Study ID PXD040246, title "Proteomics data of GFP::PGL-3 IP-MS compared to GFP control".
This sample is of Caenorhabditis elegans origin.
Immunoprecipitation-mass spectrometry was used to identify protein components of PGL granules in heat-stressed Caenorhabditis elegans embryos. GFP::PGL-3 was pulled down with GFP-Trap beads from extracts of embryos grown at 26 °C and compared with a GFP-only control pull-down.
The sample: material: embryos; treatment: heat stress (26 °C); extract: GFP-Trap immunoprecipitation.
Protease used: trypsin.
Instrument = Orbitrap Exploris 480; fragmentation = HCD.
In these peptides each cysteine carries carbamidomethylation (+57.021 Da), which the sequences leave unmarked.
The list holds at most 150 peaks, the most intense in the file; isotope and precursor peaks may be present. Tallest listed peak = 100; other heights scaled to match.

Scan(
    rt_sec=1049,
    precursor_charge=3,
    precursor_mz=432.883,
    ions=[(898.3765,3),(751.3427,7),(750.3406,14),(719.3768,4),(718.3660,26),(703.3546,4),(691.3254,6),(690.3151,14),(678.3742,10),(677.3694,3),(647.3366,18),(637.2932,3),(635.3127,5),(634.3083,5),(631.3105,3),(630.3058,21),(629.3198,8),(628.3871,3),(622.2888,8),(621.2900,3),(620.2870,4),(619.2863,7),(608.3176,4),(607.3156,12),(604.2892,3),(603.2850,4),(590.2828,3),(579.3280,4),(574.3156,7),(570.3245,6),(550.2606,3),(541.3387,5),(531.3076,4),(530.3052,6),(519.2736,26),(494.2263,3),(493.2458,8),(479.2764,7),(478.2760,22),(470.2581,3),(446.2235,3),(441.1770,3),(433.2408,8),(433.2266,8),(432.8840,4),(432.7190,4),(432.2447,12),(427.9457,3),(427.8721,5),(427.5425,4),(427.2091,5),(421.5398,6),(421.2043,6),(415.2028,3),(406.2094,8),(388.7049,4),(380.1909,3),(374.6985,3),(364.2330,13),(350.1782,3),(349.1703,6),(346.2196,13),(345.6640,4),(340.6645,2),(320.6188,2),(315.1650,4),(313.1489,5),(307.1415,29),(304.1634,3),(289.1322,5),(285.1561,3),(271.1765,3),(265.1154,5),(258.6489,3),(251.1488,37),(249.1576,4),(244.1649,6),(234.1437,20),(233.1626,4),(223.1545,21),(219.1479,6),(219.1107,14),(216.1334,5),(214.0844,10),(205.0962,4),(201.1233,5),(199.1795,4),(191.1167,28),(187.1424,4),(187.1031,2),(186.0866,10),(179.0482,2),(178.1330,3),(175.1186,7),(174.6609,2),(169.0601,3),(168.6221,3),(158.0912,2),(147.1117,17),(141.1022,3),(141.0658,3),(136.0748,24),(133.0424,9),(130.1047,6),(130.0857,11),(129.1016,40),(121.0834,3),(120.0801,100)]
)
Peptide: HLLNEAS(-h2o)GSVCK [85%]
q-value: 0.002 | Precursor neutral mass: 1295.627 Da | Stretches of unproven order: H1-L2
Annotated peaks: y1 +K 147.1117, y2 +C 307.1415, y3 +V 406.2094, y4 +S 493.2458, y5 +G 550.2606, y6 +S(-h2o) 619.2863, y7 +A 690.3151, y7++ 345.6640, b2 +HL 251.1488, b3 +L 364.2330, b4 +N 478.2760, b5 +E 607.3156, b5++ 304.1634, b9++ 446.2235, y1-H2O 129.1016, y1-NH3 130.0857, y2-H2O 289.1322, b3-H2O 346.2196, b5-NH3 590.2828, a2 223.1545, precursor-NH3+++ 427.2091, precursor+++ 432.8840, S(-h2o)GSV internal 313.1489, LLNE internal 470.2581, imm(C(cam)) 133.0424, y1-H2O isotope 130.1047, precursor-NH3+++ isotope 427.5425, b4 isotope 479.2764, b5 isotope 608.3176, y6 isotope 620.2870, y6 2nd isotope 621.2900